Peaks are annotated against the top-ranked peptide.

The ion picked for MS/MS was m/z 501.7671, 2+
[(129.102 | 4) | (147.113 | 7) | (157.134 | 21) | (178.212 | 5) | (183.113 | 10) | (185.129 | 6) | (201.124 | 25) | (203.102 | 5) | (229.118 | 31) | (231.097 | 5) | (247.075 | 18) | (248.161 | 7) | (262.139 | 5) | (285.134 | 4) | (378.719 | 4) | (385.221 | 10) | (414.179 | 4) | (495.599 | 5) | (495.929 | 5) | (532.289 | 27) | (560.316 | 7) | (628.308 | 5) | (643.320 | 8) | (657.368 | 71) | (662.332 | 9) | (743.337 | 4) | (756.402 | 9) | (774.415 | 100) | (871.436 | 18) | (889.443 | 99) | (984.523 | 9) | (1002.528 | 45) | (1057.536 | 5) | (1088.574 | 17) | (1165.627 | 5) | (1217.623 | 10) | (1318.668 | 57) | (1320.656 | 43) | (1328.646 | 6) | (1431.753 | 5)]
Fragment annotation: 774.415 = y6, 889.443 = y7, 1002.528 = prec, 229.118 = b2, 532.289 = y4, 201.124 = a2, 871.436 = y7-H2O, 385.221 = y3, 756.402 = y6-H2O, 643.320 = y5-H2O, 147.113 = y1, 248.161 = y2, 414.179 = internal EFH, 129.102 = y1-H2O, 285.134 = internal FH
First choice: LDLEFHTK, probability 99%
Modified residues: none
Formula: C46H71N11O14
Precursor mass error: +1.4 ppm
Backbone bonds with an ion: 6 of 7
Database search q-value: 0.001
Protein: oligopeptidase A (LOC113498031, A0A7E5VZF6)
Protein positions: 595-602
Measured neutral mass: 1001.520 Da
Order taken from the database: L3-E4

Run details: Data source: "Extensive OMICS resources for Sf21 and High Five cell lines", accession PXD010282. The study covers Spodoptera frugiperda and Trichoplusia ni. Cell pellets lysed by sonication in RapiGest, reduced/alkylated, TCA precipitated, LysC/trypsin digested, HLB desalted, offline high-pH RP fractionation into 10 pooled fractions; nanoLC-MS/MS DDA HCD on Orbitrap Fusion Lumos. Sample conditions: strain: High Five; material: cells; extract: tryptic peptides, high pH reversed-phase prefractionated; method: MaxQuant Andromeda peak list, HCD FTMS. The proteins were cleaved with trypsin. The peak lists were processed by MaxQuant, which moves fragments of known charge to their 1+ m/z.